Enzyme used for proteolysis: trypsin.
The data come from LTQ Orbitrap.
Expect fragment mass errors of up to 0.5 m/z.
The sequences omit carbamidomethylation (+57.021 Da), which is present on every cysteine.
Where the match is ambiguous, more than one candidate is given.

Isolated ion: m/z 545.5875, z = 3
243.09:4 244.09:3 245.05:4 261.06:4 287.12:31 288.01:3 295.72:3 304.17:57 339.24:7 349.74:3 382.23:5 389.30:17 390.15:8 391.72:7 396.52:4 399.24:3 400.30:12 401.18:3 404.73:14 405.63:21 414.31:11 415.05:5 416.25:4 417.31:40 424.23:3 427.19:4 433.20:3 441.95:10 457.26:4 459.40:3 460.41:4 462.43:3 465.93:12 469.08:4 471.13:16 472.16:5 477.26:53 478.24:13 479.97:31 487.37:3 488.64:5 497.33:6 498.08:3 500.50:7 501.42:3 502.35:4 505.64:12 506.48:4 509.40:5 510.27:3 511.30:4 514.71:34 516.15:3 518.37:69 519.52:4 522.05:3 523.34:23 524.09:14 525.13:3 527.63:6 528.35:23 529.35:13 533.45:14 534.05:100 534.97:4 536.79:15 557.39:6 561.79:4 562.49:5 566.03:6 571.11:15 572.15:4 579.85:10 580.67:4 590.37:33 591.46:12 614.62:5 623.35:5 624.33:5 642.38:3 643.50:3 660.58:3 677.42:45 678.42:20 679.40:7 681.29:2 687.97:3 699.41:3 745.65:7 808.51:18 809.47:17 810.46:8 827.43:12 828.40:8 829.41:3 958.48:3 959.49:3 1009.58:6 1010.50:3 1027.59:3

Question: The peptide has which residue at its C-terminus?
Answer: Lysine, i.e. K.

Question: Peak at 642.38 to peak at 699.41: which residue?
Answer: The separation is 57.03, consistent with glycine (G) at residue mass 57.02.

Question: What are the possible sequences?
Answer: EEHFVGQMSLSENK
Match confidence: secure

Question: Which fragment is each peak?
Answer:
404.73,y7²⁺
414.31,b7²⁺
477.26,y4
478.24,y4 isotope
479.97,b8²⁺
523.34,b9²⁺
579.85,b10²⁺
590.37,y5
591.46,y5 isotope
642.38,b5
677.42,y6
678.42,y6 isotope
699.41,b6
808.51,y7
827.43,b7
828.40,b7 isotope
958.48,b8